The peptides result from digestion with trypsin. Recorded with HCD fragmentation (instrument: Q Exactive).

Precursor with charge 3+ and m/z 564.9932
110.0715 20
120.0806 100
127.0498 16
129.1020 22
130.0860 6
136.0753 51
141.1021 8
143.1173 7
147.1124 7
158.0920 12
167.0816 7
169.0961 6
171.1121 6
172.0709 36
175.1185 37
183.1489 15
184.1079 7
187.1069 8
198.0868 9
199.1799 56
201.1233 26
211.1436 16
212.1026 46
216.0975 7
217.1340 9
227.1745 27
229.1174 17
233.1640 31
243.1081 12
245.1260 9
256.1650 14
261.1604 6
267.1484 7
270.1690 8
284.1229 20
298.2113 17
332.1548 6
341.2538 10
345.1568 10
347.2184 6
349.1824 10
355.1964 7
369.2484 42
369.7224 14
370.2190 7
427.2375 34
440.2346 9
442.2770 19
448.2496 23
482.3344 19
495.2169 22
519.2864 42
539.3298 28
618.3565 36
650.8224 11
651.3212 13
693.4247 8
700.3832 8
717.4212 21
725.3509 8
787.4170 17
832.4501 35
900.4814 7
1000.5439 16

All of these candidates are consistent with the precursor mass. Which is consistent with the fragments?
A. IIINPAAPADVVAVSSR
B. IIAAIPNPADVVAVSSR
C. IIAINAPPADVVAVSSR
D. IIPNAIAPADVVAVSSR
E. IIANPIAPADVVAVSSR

Candidate B: IIAAIPNPADVVAVSSR.

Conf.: 0.99
Ions assigned:
| m/z | ion |
|---|---|
| 158.09 | y1-NH3 |
| 175.12 | y1 |
| 199.18 | a2 |
| 227.17 | b2 |
| 245.13 | y2-NH3 |
| 256.17 | int(IAA) |
| 284.12 | int(PAD) |
| 298.21 | b3 |
| 332.15 | y3-NH3 |
| 341.25 | a4 |
| 349.18 | y3 |
| 369.25 | b4 |
| 448.25 | y4 |
| 482.33 | b5 |
| 495.22 | int(PNPAD) |
| 519.29 | y5 |
| 618.36 | y6 |
| 693.42 | b7 |
| 717.42 | y7 |
| 832.45 | y8 |
| 1000.54 | y10 |